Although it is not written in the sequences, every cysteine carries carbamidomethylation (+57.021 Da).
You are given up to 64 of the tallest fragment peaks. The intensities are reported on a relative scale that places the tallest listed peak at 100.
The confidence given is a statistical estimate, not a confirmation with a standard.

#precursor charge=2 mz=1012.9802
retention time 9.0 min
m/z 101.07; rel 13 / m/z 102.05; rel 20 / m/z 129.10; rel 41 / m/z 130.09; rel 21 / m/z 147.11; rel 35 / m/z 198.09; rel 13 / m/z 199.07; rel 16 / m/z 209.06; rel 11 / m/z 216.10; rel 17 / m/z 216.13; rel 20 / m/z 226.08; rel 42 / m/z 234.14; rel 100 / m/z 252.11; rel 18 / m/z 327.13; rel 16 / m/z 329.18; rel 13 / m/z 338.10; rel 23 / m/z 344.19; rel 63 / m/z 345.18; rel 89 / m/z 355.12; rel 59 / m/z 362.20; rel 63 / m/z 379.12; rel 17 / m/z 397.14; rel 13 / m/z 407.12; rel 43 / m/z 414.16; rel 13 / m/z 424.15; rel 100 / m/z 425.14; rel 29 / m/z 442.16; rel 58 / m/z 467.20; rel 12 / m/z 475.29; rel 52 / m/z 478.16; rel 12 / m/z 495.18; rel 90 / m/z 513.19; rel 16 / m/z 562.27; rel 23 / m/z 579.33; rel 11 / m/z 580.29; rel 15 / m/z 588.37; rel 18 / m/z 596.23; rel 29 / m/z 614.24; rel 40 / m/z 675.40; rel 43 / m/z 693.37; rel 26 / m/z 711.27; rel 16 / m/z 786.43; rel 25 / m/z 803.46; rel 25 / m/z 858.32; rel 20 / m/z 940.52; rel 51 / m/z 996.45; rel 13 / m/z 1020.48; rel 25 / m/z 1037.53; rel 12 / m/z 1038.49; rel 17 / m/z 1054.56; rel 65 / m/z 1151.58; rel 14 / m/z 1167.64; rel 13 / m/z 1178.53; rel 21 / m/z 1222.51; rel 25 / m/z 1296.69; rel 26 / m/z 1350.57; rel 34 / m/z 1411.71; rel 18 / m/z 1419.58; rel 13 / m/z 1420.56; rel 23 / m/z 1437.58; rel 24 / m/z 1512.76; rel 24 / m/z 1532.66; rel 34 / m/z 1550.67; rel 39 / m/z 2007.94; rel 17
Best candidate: [-17.0265]-QNESATDEINHQSLIQSK (confidence 99%)
Mods: cyclisation to pyroglutamate on the N-terminus | Formula: C83H133N25O34 | Calculated monoisotopic mass: 2023.9447 Da | Matched intensity: 82% | Bond coverage: 16 of 17 | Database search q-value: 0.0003 | Neutral mass: 2023.946 Da | Order not fixed by the main ion series: Q1-N2
Peaks accounted for: b4-18 (424.15) | y2 (234.14) | b5-18 (495.18) | y3-17 (345.18) | y9 (1054.56) | y3 (362.20) | y3-18 (344.19) | b3 (355.12) | b4 (442.16) | y4 (475.29) | y8 (940.52) | y6 (675.40) | b2 (226.08) | y1-18 (129.10) | b6 (614.24) | b14 (1550.67) | y1 (147.11) | b14-18 (1532.66) | b6-18 (596.23) | y11 (1296.69) | y7 (803.46) | b11 (1222.51) | y7-17 (786.43) | y13 (1512.76) | b13 (1437.58) | b3-17 (338.10) | b13-17 (1420.56) | y1-17 (130.09) | immonium E (102.05) | y2-18 (216.13) | b8 (858.32) | int(NH) (252.11) | y5 (588.37) | y12 (1411.71) | int(QS) (216.10) | a3 (327.13) | b7-18 (711.27) | b5 (513.19) | y10 (1167.64) | a2 (198.09) | b13-18 (1419.58) | immonium Q (101.07) | int(QSL) (329.18) | a4 (414.16) | int(NHQS) (467.20) | y9-17 (1037.53) | b2-17 (209.06)

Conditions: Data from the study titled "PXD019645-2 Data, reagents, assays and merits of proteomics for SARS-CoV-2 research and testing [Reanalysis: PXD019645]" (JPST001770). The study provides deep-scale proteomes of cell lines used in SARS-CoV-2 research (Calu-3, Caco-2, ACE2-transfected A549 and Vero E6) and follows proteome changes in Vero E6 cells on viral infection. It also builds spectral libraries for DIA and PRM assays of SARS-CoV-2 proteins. For digestion, trypsin was used. Mass spectrometer: Orbitrap Fusion Lumos.